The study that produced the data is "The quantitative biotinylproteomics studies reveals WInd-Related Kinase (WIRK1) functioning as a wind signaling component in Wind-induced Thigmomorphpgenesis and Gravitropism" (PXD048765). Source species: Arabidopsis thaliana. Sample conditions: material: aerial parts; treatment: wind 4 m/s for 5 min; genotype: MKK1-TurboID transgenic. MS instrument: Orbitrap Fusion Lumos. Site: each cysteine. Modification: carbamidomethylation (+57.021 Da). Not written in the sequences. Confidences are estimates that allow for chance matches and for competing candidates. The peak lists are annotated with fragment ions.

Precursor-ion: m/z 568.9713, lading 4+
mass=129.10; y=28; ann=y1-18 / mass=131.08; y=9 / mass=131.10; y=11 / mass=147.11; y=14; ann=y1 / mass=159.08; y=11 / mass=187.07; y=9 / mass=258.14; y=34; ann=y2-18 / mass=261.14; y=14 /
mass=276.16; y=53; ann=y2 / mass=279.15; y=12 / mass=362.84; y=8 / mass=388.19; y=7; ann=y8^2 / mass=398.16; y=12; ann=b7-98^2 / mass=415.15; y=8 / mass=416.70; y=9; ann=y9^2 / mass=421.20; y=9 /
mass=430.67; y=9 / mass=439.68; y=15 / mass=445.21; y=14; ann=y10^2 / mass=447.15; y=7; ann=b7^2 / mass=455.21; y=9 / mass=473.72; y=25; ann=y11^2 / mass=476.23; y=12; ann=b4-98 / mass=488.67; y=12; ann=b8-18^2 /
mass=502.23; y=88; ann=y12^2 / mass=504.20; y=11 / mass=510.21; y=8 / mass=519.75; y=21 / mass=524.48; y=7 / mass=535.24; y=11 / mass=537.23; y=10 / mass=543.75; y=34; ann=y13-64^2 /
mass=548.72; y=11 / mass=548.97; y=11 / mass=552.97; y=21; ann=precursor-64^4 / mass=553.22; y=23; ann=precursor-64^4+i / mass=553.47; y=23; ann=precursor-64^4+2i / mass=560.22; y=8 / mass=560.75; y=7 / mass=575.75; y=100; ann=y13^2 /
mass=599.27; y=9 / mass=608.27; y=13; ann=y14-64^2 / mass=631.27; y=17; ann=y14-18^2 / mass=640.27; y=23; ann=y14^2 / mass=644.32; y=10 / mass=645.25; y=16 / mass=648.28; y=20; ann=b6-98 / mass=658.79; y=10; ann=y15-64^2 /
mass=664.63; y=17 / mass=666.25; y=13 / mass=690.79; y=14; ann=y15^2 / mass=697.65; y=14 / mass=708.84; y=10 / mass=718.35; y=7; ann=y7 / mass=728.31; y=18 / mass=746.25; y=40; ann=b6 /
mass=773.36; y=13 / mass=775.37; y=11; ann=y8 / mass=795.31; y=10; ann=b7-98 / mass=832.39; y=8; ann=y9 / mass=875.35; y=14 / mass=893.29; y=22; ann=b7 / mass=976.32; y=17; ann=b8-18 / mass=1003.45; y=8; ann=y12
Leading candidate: SRS[Phospho]YGDM[Oxidation]TEM[Oxidation]GGGGGGGGRDEK
Certainty: 0.55
Runners-up: S[Phospho]RSYGDM[Oxidation]TEM[Oxidation]GGGGGGGGRDEK [0.40]